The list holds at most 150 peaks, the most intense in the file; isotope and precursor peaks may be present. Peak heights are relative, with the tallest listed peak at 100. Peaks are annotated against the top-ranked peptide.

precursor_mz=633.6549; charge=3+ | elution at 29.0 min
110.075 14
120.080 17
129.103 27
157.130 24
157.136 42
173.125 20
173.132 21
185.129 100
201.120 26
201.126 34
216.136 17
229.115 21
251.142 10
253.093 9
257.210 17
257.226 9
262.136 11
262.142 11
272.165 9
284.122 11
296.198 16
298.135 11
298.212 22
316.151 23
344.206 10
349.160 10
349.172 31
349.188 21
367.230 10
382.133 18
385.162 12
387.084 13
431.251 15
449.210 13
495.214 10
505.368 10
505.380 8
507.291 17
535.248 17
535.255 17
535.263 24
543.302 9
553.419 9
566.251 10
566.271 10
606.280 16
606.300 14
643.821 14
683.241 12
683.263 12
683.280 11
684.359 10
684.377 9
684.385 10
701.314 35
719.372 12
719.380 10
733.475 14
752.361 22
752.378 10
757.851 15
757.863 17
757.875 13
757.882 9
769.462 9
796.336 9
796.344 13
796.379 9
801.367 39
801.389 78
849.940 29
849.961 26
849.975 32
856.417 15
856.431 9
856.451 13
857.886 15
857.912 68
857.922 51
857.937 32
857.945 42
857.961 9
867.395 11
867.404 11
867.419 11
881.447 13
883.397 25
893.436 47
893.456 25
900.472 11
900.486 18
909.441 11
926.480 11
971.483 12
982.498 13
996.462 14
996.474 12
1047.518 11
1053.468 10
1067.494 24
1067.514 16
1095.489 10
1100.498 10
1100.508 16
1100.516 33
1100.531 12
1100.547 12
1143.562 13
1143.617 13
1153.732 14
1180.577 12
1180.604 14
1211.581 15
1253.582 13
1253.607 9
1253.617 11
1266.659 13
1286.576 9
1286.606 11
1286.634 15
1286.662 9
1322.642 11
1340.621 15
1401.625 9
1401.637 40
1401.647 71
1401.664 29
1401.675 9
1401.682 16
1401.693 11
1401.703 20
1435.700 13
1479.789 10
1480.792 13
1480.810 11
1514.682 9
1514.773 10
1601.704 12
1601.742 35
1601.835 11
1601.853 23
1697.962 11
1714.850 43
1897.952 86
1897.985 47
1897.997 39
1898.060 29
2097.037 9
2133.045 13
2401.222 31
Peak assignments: {"157.136": "a2", "185.129": "b2", "262.142": "y2", "272.165": "int. ALS", "298.135": "int. SID-H2O", "298.212": "b3", "316.151": "int. SID", "349.172": "y3", "367.230": "b4-H2O", "382.133": "int. EDH", "495.214": "int. EDHL", "535.248": "y4", "606.280": "y5", "643.821": "y11 2+", "701.314": "y12 2+", "719.372": "y6", "757.863": "y13 2+", "801.367": "y14 2+", "856.417": "y7", "857.922": "y15 2+", "893.436": "y16 2+", "971.483": "y8", "1100.508": "y9", "1180.577": "b11", "1286.634": "y11", "1401.637": "y12", "1514.682": "y13", "1601.742": "y14", "1714.850": "y15"}
Top candidate: IALSIDSVEDHLAWSKD 0.99
Mods: none; Chemical formula: C84H131N21O29; Theoretical neutral mass: 1897.9422 Da; Mass error: +0.4 ppm; Share of listed intensity explained: 26%; Precursor neutral mass: 1897.943 Da; Order taken from the database: S7-V8, K16-D17

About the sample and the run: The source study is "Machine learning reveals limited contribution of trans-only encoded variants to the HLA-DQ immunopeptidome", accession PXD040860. Biological source: Homo sapiens. Experimental condition: run type: fraction series; strain: IHW09060; material: HLA-homozygous B lymphoblastoid cells; medium: RPMI with 15% fetal bovine serum and sodium pyruvate; extract: HLA-DQ-bound peptides (SPVL3 antibody affinity eluate); fraction: RP-HPLC fraction 24. Was there a digestion step? No, the peptides were measured without protease treatment. Analysis was carried out on TripleTOF 5600.